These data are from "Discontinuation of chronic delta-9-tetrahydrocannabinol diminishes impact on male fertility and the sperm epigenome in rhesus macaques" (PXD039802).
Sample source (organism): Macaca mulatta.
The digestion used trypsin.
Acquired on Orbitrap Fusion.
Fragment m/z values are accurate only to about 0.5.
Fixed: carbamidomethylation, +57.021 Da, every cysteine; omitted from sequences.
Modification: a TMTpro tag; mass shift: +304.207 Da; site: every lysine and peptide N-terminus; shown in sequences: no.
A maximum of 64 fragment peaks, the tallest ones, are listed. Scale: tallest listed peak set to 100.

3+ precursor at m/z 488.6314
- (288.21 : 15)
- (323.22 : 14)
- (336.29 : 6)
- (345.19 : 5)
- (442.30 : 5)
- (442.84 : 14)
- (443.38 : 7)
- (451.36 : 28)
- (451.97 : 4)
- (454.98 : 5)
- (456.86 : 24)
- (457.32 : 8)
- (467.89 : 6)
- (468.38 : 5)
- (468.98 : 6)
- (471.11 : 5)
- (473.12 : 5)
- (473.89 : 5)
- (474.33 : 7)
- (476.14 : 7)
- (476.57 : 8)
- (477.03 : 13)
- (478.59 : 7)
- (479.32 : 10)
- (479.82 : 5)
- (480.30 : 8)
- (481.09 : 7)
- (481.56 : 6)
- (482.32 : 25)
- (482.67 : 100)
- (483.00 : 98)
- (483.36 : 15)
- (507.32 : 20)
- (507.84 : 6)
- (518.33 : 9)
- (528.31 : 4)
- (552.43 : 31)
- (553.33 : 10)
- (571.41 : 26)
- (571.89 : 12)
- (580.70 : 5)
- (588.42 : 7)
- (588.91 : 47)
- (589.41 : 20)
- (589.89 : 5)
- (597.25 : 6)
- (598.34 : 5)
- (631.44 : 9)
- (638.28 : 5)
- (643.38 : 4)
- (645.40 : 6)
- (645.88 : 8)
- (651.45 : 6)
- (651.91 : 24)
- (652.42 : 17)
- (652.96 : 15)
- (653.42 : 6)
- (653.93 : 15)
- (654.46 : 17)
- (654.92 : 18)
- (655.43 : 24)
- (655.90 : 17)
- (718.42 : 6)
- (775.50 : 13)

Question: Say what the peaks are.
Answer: y1 (451.36), y2 (552.43), y6++ (473.89), b2 (518.33), b3 (631.44), b4 (718.42), b5 (775.50), b6++ (456.86), b7++ (507.32), precursor-H2O+++ (482.67), y2 M+1 (553.33)

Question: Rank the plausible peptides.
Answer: NVLSGHTK
Match confidence: high, 98%
Alternative assignments: none in contention

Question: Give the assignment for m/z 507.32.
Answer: The m/z 507.32 peak is b7++, meaning the first 7 residues (NVLSGHT), charge 2+.